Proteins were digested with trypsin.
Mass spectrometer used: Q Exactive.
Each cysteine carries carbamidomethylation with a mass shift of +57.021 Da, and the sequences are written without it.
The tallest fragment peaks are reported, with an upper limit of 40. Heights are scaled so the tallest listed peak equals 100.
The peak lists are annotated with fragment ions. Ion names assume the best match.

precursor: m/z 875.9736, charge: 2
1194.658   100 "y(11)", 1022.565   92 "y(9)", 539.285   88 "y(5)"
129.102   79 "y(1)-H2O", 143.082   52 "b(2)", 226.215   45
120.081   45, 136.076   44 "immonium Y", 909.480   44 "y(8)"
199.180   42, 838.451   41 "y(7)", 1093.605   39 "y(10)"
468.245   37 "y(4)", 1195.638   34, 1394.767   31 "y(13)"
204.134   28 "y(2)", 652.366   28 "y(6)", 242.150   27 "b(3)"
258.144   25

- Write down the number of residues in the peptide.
  The peptide has 17 residues.

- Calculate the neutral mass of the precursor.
  With 1.00728 as the proton mass, (m/z − 1.00728) × 2 = 1749.933 Da.

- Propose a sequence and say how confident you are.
  AAVDSLTALAWIAYTGK
ID confidence: 0.99
Competing matches: none

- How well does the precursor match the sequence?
  Theoretical m/z 875.9723; mass error +1.4 ppm.